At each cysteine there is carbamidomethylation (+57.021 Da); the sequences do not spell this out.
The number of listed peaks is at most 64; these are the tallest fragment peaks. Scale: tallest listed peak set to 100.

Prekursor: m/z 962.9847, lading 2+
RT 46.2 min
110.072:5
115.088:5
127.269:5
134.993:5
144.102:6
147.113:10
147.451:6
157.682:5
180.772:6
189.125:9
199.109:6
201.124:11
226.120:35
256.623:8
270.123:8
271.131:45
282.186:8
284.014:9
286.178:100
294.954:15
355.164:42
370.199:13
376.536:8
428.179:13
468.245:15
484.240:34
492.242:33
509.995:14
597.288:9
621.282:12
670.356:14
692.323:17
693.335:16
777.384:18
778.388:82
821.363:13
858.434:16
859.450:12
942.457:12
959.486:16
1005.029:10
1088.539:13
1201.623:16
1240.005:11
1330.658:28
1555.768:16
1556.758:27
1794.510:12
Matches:
- [Acetyl]-VEVPQELETSTGHSLEK (99%)
Mods: acetylation on the N-terminus
Theoretical neutral mass: 1923.9426 Da
Precursor error: +6.4 ppm
Matched intensity: 45%
Taxon: Homo sapiens
Observed mass: 1923.955 Da
Peak annotations:
y1 147.113
y6 670.356
y8 858.434
y9 959.486
y10 1088.539
y11 1201.623
y12 1330.658
y14 1555.768
y14²⁺ 778.388
b2 271.131
b3 370.199
y9-NH3 942.457
int PQE 355.164
int PQEL 468.245
int PQELE 597.288
immonium H 110.072
y14 M+1 1556.758

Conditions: Species: Homo sapiens. MS2 fragmentation method: HCD.